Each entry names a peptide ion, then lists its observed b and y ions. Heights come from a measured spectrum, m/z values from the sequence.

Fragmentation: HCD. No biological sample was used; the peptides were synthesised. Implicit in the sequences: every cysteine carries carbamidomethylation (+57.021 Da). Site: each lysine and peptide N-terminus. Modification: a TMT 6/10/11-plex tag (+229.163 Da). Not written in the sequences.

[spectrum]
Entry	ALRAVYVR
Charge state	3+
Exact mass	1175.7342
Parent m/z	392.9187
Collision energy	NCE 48
#Peak m/z, Height, annotation
175.119, 100, y1+
274.187, 15, y2+
285.700, 49, b3++
301.207, 86, b1+
321.218, 13, b4++
370.753, 6, b5++
414.291, 27, b2+
437.251, 20, y3+
536.319, 8, y4+
570.393, 1, b3+
607.356, 12, y5+
641.430, 1, b4+

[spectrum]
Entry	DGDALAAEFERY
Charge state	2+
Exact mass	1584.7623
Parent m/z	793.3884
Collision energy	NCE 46
#Peak m/z, Height, annotation
182.081, 5, y1+
338.182, 20, y2+
345.197, 29, b1+
402.219, 7, b2+
467.225, 2, y3+
517.246, 100, b3+
588.283, 77, b4+
614.293, 11, y4+
701.367, 51, b5+
743.336, 2, y5+
772.404, 37, b6+
814.373, 2, y6+
843.441, 15, b7+
885.410, 3, y7+
972.484, 6, b8+
998.494, 1, y8+
1069.531, 7, y9+
1241.580, 4, y11+

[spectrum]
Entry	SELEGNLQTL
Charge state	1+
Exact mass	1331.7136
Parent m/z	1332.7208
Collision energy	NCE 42
#Peak m/z, Height, annotation
132.102, 2, y1+
317.202, 36, b1+
446.245, 100, b2+
559.329, 30, b3+
688.371, 28, b4+
745.393, 20, b5+
859.436, 23, b6+
972.520, 2, b7+

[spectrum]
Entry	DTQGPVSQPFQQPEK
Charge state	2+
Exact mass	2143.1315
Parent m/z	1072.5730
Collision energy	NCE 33
#Peak m/z, Height, annotation
345.197, 20, b1+
376.276, 30, y1+
446.245, 11, b2+
505.318, 2, y2+
551.808, 1, y7++
574.303, 28, b3+
602.371, 100, y3+
631.325, 20, b4+
728.378, 4, b5+
730.430, 15, y4+
757.414, 2, y11++
785.925, 1, y12++
827.446, 23, b6+
858.488, 8, y5+
914.478, 16, b7+
1005.557, 3, y6+
1042.537, 38, b8+
1102.609, 45, y7+
1139.589, 1, b9+
1230.668, 3, y8+
1286.658, 4, b10+
1317.700, 7, y9+
1414.716, 6, b11+
1513.821, 2, y11+
1542.775, 6, b12+
1570.843, 3, y12+

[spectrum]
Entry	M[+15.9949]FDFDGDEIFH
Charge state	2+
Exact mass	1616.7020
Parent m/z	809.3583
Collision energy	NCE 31
#Peak m/z, Height, annotation
156.077, 100, y1+
303.145, 58, y2+
377.206, 5, b1+
416.229, 6, y3+
524.274, 3, b2+
545.272, 6, y4+
639.301, 11, b3+
717.320, 8, y6+
786.369, 6, b4+
832.347, 1, y7+
901.396, 11, b5+
958.418, 2, b6+
979.416, 3, y8+
1073.445, 10, b7+
1202.487, 26, b8+
1241.511, 1, y10+
1315.571, 14, b9+
1462.640, 9, b10+

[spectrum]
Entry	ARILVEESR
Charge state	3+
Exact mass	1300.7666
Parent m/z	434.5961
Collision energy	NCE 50
#Peak m/z, Height, annotation
175.119, 89, y1+
229.158, 71, b2++
262.151, 100, y2+
285.700, 11, b3++
301.207, 56, b1+
342.242, 16, b4++
391.194, 19, y3+
391.776, 5, b5++
456.297, 5, b6++
457.308, 8, b2+
520.236, 19, y4+
570.393, 3, b3+
619.305, 17, y5+
683.477, 6, b4+
732.389, 11, y6+
845.473, 5, y7+

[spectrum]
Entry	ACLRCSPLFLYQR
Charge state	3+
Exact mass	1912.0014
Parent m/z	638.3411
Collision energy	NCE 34
#Peak m/z, Height, annotation
175.119, 100, y1+
301.207, 11, b1+
303.178, 11, y2+
363.700, 1, y5++
365.715, 57, b4++
445.731, 18, b5++
461.238, 24, b2+
466.241, 18, y3+
468.769, 15, y7++
489.247, 27, b6++
537.773, 3, b7++
574.322, 13, b3+
594.315, 50, b8++
667.849, 85, b9++
670.351, 2, y10++
724.391, 59, b10++
726.393, 24, y5+
726.893, 3, y11++
805.923, 21, b11++
806.908, 12, y12++
839.477, 7, y6+
869.952, 18, b12++
936.530, 26, y7+
1023.562, 11, y8+
1183.593, 7, y9+

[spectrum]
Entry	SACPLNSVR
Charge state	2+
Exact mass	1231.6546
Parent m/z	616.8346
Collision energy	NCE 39
#Peak m/z, Height, annotation
175.119, 64, y1+
274.187, 10, y2+
317.202, 27, b1+
343.203, 2, y6++
361.219, 9, y3+
388.239, 22, b2+
423.219, 1, y7++
475.262, 6, y4+
548.270, 100, b3+
588.346, 3, y5+
645.323, 5, b4+
685.399, 30, y6+
758.407, 28, b5+
845.430, 15, y7+
872.450, 19, b6+
916.467, 19, y8+
959.482, 18, b7+
1058.550, 14, b8+

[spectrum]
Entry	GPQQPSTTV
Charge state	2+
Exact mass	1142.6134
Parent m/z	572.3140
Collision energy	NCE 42
#Peak m/z, Height, annotation
118.086, 7, y1+
219.134, 28, y2+
287.192, 43, b1+
320.182, 2, y3+
384.244, 7, b2+
504.266, 3, y5+
512.303, 96, b3+
640.362, 100, b4+
737.414, 4, b5+
824.446, 8, b6+
925.494, 2, b7+

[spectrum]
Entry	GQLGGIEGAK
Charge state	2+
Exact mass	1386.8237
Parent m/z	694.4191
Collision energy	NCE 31
#Peak m/z, Height, annotation
287.192, 36, b1+
376.276, 51, y1+
415.250, 73, b2+
447.313, 12, y2+
504.334, 87, y3+
528.334, 68, b3+
585.356, 32, b4+
633.377, 49, y4+
642.377, 28, b5+
746.461, 13, y5+
755.461, 43, b6+
803.482, 31, y6+
860.504, 100, y7+
884.504, 71, b7+
941.525, 14, b8+
973.588, 44, y8+
1012.562, 34, b9+
1101.646, 18, y9+